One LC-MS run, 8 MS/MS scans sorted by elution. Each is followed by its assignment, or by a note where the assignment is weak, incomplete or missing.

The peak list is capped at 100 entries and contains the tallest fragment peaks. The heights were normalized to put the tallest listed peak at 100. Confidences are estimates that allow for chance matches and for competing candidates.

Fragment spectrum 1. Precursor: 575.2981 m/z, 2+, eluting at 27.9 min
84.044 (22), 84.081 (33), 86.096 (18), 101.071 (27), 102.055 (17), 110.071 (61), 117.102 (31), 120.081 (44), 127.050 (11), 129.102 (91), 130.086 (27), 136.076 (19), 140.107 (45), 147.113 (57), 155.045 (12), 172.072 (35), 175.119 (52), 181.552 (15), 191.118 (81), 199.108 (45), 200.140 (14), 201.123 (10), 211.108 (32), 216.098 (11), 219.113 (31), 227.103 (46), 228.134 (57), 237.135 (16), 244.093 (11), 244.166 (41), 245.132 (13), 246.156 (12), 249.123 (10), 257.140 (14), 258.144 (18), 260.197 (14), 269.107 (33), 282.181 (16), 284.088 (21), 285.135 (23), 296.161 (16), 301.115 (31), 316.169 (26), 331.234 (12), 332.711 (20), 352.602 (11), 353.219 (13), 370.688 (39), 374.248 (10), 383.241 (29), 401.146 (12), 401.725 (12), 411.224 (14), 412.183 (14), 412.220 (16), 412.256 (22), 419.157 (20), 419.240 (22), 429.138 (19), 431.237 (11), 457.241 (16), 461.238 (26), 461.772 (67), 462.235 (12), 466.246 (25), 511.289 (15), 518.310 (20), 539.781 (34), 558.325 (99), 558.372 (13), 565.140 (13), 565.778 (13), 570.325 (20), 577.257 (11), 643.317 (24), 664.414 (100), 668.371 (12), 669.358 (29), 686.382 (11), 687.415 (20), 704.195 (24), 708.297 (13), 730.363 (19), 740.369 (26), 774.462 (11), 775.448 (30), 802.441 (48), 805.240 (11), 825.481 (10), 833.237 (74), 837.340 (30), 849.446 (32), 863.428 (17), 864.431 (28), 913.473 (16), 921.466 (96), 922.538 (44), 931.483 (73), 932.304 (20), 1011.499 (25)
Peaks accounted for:
191.118 → a2
931.483 → y7
175.119 → y1
802.441 → y6
120.081 → imm. F
539.781 → y8^2
84.081 → imm. K-NH3
219.113 → b2
466.246 → y7^2
84.044 → imm. E-H2O
687.415 → y5
102.055 → imm. E
913.473 → y7-H2O
457.241 → y7-H2O^2
558.372 → y4
246.156 → y2
401.725 → y6^2
374.248 → y3
Best candidate: AFEDEK[Propionyl]KAR, 85% / AFEDEKK[Propionyl]AR, 5%
Intensity explained: 20%
Bond coverage: 8 of 8
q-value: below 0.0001

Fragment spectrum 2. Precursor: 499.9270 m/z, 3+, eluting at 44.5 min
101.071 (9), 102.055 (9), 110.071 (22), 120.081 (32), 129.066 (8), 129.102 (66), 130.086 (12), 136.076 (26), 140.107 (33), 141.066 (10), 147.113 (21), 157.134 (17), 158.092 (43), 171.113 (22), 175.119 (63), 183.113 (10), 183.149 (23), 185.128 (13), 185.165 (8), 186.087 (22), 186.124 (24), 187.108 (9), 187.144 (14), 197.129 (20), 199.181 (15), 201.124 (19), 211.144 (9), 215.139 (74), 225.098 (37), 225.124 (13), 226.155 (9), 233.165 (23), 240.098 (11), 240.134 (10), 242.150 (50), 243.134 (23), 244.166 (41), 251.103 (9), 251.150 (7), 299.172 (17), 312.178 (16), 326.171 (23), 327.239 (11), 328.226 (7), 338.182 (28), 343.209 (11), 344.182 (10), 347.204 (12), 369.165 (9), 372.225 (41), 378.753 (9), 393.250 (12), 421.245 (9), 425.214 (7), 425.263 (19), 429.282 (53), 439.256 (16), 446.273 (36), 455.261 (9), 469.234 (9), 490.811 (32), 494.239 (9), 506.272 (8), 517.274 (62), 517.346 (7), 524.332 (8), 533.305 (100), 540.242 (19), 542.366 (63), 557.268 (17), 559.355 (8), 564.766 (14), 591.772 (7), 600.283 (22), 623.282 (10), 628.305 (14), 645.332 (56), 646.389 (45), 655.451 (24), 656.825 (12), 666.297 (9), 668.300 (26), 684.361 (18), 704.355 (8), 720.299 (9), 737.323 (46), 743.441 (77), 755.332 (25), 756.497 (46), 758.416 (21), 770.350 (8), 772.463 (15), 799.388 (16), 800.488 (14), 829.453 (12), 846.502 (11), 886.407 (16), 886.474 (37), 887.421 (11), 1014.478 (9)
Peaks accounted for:
533.305 → y4
743.441 → y6
175.119 → y1
737.323 → b7-H2O
646.389 → y5
158.092 → y1-NH3
372.225 → y6^2
225.098 → b2
446.273 → y3
338.182 → b3
668.300 → b6
755.332 → b7
110.071 → imm. H
540.242 → b5
101.071 → imm. Q
369.165 → b7-H2O^2
425.214 → b4
Best candidate: SHISDQSPLSSK[Propionyl]R, 90%
Intensity explained: 28%
Bond coverage: 10 of 12
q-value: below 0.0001

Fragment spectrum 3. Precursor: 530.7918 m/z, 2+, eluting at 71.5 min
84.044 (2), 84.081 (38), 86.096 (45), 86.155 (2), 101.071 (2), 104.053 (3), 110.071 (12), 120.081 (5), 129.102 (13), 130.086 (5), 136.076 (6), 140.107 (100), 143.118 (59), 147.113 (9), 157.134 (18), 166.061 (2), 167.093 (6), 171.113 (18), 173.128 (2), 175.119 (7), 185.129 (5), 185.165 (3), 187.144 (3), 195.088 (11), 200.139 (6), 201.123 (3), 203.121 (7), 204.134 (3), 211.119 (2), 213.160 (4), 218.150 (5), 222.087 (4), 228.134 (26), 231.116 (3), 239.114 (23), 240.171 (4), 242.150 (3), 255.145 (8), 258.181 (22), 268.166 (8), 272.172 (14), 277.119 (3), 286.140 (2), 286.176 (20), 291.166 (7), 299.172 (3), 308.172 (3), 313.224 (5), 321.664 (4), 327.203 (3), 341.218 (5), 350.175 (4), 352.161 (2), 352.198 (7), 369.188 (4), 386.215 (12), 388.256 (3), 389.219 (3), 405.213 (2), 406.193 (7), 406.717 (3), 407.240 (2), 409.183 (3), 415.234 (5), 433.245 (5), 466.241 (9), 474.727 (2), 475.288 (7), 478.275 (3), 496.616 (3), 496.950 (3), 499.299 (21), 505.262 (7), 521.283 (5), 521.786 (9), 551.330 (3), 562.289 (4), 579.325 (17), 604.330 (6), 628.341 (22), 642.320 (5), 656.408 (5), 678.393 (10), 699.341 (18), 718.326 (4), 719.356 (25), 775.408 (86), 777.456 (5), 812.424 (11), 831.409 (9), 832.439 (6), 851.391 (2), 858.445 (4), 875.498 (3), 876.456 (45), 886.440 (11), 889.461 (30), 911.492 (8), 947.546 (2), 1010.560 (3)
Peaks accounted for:
775.408 → y6
876.456 → y7
86.096 → imm. L/I
258.181 → a2
628.341 → y5
499.299 → y4
286.176 → b2
157.134 → a1
272.172 → y2
386.215 → y3
521.786 → p-H2O^2
268.166 → b2-H2O
255.145 → y2-NH3
175.119 → y1
415.234 → b3-H2O
120.081 → imm. F
433.245 → b3
858.445 → y7-H2O
369.188 → y3-NH3
562.289 → b4
84.044 → imm. E-H2O
Best candidate: K[Propionyl]TFEINPR, 85% / [Propionyl]-KTFEINPR, 5%
Intensity explained: 35%
Bond coverage: 7 of 7
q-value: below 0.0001

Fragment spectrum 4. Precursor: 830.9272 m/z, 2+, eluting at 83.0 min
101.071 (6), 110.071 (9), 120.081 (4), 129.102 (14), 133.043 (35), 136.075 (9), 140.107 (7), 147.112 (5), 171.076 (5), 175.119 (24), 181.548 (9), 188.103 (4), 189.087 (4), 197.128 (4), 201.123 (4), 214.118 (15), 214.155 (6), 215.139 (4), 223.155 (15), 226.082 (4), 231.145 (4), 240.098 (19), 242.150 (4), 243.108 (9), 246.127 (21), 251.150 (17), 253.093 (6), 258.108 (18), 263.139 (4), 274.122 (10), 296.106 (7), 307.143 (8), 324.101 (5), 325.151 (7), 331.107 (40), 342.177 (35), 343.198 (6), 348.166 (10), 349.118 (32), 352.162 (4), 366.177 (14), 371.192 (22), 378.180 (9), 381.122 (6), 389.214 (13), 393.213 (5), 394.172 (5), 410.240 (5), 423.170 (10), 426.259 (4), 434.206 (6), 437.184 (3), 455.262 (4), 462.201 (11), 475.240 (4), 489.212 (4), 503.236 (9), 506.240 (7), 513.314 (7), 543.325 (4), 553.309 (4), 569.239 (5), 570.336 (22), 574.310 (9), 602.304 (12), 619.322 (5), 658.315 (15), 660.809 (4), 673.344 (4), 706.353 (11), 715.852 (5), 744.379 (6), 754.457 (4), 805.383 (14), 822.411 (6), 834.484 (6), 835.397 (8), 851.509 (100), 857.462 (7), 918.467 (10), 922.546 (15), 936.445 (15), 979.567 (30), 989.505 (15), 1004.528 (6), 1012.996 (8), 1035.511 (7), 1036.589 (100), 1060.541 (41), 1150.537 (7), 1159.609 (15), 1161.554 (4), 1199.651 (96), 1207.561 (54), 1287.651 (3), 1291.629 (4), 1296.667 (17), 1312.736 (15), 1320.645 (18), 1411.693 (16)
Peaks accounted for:
851.509 → y7
1036.589 → y10
1199.651 → y11
331.107 → b3-H2O
133.043 → imm. C(cam)
349.118 → b3
979.567 → y9
175.119 → y1
570.336 → y5
922.546 → y8
1312.736 → y12
462.201 → b4
136.075 → imm. Y
513.314 → y4
822.411 → p-NH3^2
434.206 → a4
101.071 → imm. Q
834.484 → y7-NH3
171.076 → b2-H2O
410.240 → int(GAPK[Propionyl])
553.309 → y5-NH3
189.087 → b2
754.457 → y6
426.259 → y7^2
437.184 → int(C[Carbamidomethyl]IY)
Best candidate: STC[Carbamidomethyl]IYGGAPK[Propionyl]GPQIR, 90%
Intensity explained: 44%
Bond coverage: 11 of 14
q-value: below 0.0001

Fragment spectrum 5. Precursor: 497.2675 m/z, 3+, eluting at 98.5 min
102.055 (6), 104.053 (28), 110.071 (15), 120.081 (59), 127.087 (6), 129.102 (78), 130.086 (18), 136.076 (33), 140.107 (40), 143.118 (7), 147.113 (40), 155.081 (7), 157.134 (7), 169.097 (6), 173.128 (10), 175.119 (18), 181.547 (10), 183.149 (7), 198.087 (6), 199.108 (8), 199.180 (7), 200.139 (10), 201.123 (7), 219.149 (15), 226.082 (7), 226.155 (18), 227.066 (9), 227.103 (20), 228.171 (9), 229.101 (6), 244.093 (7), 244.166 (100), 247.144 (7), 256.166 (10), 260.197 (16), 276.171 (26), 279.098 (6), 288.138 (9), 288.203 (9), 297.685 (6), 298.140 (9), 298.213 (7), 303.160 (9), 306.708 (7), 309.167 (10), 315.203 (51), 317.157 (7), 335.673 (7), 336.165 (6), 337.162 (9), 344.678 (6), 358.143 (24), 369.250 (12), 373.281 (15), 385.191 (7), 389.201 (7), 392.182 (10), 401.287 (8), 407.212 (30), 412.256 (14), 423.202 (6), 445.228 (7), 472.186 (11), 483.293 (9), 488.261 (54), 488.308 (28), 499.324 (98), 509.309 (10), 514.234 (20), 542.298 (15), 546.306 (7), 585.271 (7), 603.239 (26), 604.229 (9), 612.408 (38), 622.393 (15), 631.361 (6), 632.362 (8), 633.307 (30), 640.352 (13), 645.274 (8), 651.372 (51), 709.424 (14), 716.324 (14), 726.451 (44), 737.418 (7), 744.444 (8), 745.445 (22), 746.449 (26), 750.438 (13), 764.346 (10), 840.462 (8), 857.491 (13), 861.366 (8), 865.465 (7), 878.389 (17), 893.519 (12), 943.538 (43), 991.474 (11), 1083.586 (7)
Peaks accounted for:
244.166 → y2
499.324 → y4
129.102 → y1-H2O
120.081 → imm. F
315.203 → y3
726.451 → y6
147.113 → y1
612.408 → y5
633.307 → b5
407.212 → b3
104.053 → imm. M
276.171 → b2
358.143 → int(MPE)
130.086 → y1-NH3
226.155 → y2-H2O
878.389 → b7
542.298 → y9^2
412.256 → int(NIK[Propionyl])
709.424 → y6-NH3
857.491 → y7
369.250 → int(IK[Propionyl]A)
472.186 → int(PEMN)
991.474 → b8
764.346 → b6
483.293 → int(NIK[Propionyl]A)
840.462 → y7-NH3
861.366 → b7-NH3
306.708 → y5^2
1083.586 → y9
317.157 → b5^2
389.201 → b3-H2O
585.271 → int(PEMNI)
102.055 → imm. E
Best candidate: FKMPEMNIK[Propionyl]APK, 90%
Intensity explained: 50%
Bond coverage: 9 of 11
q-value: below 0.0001

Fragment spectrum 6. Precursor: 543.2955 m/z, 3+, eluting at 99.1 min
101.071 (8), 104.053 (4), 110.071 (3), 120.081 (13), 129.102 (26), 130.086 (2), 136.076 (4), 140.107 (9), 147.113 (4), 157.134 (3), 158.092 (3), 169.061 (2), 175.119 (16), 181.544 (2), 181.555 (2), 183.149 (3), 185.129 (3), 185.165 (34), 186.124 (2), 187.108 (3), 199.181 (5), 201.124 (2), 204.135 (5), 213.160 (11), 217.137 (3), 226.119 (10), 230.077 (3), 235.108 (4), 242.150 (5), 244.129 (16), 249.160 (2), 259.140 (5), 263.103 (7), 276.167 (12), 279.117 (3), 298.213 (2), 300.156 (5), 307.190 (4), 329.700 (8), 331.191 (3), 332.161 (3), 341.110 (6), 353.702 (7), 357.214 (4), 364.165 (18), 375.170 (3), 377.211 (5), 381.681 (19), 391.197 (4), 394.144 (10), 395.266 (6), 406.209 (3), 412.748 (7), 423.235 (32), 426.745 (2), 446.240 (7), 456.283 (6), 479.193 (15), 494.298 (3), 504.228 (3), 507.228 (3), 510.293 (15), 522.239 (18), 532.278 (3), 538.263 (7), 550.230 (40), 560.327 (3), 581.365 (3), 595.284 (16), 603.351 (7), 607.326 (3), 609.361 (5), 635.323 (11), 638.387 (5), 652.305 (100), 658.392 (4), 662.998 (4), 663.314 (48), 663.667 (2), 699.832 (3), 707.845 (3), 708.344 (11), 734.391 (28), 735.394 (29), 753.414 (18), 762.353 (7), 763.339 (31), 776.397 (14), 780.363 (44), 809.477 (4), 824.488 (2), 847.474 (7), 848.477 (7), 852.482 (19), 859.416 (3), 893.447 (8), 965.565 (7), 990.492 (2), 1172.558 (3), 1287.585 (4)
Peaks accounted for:
663.314 → y6
550.230 → y5
129.102 → y1-H2O
852.482 → b7
364.165 → y3
753.414 → b6
244.129 → b2
510.293 → int(PLK[Propionyl]D)
479.193 → y4
776.397 → y7
226.119 → b2-H2O
965.565 → b8
395.266 → int(PLK[Propionyl])
609.361 → int(PLK[Propionyl]DV)
300.156 → int(IAD)
638.387 → b5
377.211 → b6^2
204.135 → y2
147.113 → y1
187.108 → y2-NH3
332.161 → y6^2
426.745 → b7^2
990.492 → y9
130.086 → y1-NH3
186.124 → y2-H2O
824.488 → a7
298.213 → int(IIA)
Best candidate: DKPLK[Propionyl]DVIIADC[Carbamidomethyl]GK, 75% / DK[Propionyl]PLKDVIIADC[Carbamidomethyl]GK, 10%

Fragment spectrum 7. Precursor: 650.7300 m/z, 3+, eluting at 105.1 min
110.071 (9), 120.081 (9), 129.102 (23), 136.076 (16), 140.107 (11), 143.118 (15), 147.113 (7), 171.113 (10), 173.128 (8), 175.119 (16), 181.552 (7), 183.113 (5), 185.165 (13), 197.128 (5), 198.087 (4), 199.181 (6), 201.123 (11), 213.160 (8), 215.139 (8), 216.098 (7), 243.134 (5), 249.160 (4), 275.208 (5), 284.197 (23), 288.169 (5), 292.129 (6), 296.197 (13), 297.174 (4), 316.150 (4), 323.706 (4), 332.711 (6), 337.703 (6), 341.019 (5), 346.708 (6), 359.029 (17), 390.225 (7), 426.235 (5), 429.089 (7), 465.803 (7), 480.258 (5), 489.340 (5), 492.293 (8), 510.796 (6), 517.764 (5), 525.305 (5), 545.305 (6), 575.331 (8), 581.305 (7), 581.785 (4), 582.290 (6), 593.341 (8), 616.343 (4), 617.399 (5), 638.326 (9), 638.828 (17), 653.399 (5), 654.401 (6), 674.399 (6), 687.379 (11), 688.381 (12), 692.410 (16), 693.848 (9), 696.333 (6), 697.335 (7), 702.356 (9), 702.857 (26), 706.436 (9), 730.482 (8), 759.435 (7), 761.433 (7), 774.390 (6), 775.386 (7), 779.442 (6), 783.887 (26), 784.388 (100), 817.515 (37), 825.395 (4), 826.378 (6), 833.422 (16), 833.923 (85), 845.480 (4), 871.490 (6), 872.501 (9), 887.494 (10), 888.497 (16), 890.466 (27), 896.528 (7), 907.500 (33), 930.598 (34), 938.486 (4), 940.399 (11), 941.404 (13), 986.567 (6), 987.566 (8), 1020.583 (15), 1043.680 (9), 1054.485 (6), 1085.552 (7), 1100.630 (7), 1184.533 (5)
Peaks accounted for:
817.515 → y7
930.598 → y8
907.500 → b8
890.466 → b8-NH3
129.102 → y1-H2O
692.410 → b6
1020.583 → b9
1043.680 → y9
110.071 → imm. H
575.331 → b5-H2O
593.341 → b5
730.482 → y6
492.293 → b4
761.433 → b7-H2O
390.225 → b7^2
465.803 → y8^2
147.113 → y1
337.703 → b6-H2O^2
346.708 → b6^2
510.796 → b9^2
779.442 → b7
674.399 → b6-H2O
489.340 → y4
617.399 → y5
288.169 → b5-H2O^2
275.208 → y2
297.174 → b5^2
Best candidate: HGIK[Propionyl]TVSQIISLQTLKK, 85% / anything else, 15%
Intensity explained: 28%
Bond coverage: 12 of 16
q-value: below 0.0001

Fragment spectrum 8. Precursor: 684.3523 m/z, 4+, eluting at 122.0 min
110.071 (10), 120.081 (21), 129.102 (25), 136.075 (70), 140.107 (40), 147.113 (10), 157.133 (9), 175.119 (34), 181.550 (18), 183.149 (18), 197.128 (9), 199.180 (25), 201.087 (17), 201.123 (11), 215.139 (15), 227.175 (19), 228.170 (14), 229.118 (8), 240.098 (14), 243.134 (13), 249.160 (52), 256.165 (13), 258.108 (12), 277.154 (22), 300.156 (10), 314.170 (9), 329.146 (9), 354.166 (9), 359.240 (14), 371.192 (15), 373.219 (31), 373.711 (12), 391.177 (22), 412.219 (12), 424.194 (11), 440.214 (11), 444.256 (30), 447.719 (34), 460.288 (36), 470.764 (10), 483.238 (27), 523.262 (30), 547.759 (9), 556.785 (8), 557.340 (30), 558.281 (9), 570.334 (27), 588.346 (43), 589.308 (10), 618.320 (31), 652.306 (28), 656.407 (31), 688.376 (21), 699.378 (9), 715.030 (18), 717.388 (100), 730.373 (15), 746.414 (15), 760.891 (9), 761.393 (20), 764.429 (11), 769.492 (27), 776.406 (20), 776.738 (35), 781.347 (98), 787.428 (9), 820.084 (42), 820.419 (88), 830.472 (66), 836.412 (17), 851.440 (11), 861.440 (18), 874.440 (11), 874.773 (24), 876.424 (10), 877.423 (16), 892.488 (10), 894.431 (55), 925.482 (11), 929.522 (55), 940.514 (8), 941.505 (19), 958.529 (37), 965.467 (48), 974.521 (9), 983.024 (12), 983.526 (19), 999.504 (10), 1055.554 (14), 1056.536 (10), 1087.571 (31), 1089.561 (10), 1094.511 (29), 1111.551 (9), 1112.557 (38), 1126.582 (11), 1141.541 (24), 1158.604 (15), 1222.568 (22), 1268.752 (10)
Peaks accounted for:
820.419 → y22^3 isotope
136.075 → imm. Y
249.160 → a2
820.084 → y22^3
776.738 → y21^3 isotope
175.119 → y1
618.320 → y6
874.773 → y23^3 isotope
277.154 → b2
120.081 → imm. F
776.406 → y21^3
861.440 → y8
715.030 → y20^3
836.412 → y16^2
746.414 → y7
730.373 → y14^2
373.711 → y7^2
874.440 → y23^3
1089.561 → y10
974.521 → y9
Best candidate: LYMK[Propionyl]ARPFPDGLAEDIDKGEVSAR, 85% / anything else, 15%
Intensity explained: 25%
Bond coverage: 12 of 23
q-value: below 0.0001

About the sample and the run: The study's record names Escherichia coli and Homo sapiens. Live, formaldehyde-fixed or fixed+permeabilized A549 cells labeled with 1 mM NHS ester for 30 min, Tris-quenched, formaldehyde reversed by boiling, SP3 cleanup, trypsin digest, C18 ZipTip; nanoLC C18 50 cm, Orbitrap Eclipse DDA stepped HCD. Sample conditions: strain: A549; material: cells; treatment: no fixation; dose: 1 mM labeling reagent; time: 30 min labeling; medium: Ham's F-12K with 10% FBS. The protease used was trypsin. Instrument = Orbitrap Eclipse; fragmentation = HCD.